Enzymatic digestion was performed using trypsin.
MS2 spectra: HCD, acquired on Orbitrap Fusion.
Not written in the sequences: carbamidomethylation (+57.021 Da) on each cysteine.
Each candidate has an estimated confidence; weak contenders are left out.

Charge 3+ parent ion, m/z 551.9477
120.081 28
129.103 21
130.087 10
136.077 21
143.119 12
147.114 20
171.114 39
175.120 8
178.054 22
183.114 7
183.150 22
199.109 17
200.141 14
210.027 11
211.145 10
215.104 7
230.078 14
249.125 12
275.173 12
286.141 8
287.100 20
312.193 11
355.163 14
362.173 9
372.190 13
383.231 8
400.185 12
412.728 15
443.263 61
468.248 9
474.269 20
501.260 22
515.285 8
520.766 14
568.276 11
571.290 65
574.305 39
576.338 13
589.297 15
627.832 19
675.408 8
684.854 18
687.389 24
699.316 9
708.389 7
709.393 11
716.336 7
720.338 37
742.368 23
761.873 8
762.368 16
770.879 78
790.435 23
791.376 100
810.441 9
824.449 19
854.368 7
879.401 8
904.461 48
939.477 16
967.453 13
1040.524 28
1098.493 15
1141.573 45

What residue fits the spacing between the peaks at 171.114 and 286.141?
The interval measures 115.027 and matches aspartate (D), residue mass 115.027.

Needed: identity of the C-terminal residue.
K, lysine.

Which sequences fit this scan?
LGDNITTDHIMPAGAK
Match confidence: 99%
Lower-ranked matches: none found

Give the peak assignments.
{"129.103": "y1-H2O", "130.087": "y1-NH3", "143.119": "a2", "147.114": "y1", "171.114": "b2", "200.141": "y2-H2O", "230.078": "int DN", "275.173": "y3", "286.141": "b3", "287.100": "int GDN", "372.190": "a4", "400.185": "b4", "412.728": "y8++", "443.263": "y5", "520.766": "y10++", "571.290": "y11++", "574.305": "y6", "627.832": "y12++", "684.854": "y13++", "687.389": "y7", "742.368": "y14++", "761.873": "y15-H2O++", "762.368": "y15-NH3++", "770.879": "y15++", "824.449": "y8", "939.477": "y9", "967.453": "b9", "1040.524": "y10", "1141.573": "y11"}

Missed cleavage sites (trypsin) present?
No missed cleavages.

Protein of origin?
Aconitate hydratase A (acnA, Q1Q0V3, Kuenenia stuttgartiensis), residues 473 to 488.